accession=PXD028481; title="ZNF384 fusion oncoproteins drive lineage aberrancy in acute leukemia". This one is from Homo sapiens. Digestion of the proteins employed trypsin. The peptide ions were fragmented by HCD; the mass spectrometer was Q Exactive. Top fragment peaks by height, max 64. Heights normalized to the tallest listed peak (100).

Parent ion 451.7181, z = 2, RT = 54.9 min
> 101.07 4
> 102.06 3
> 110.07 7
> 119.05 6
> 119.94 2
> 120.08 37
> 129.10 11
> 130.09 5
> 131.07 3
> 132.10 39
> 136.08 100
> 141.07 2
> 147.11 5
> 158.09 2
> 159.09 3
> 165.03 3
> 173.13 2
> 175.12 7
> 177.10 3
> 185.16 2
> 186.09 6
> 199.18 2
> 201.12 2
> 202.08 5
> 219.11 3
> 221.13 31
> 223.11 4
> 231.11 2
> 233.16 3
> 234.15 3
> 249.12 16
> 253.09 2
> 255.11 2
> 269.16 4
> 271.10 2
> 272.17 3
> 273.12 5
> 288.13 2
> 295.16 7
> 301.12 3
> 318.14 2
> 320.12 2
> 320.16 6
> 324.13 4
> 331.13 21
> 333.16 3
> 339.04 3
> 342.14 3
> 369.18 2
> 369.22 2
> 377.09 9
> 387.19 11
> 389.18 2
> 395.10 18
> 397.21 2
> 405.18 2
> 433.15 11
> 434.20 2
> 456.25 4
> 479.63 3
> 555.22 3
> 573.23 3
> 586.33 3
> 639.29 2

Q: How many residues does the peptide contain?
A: 8 residues.

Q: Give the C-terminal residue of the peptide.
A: L/I = leucine or isoleucine.

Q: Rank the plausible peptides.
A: TFANSSYL, fairly high, 95%

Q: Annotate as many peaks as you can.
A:
  132.10 y(1)
  295.16 y(2)
  249.12 b(2)
  320.16 b(3)
  434.20 b(4)
  231.11 b(2)-H2O
  221.13 a(2)
  158.09 int. AN-CO
  186.09 int. AN
  202.08 int. NS
  219.11 int. FA
  255.11 int. ANS-H2O
  273.12 int. ANS
  333.16 int. FAN
  120.08 F immonium
  136.08 Y immonium

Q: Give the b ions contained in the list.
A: b2, b3 and b4.

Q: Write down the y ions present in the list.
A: y1 and y2.

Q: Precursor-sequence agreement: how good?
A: Theoretical m/z 451.7164; mass error +3.9 ppm.

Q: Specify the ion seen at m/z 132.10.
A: Identity of m/z 132.10: y(1) - the last residue (L), charge 1+.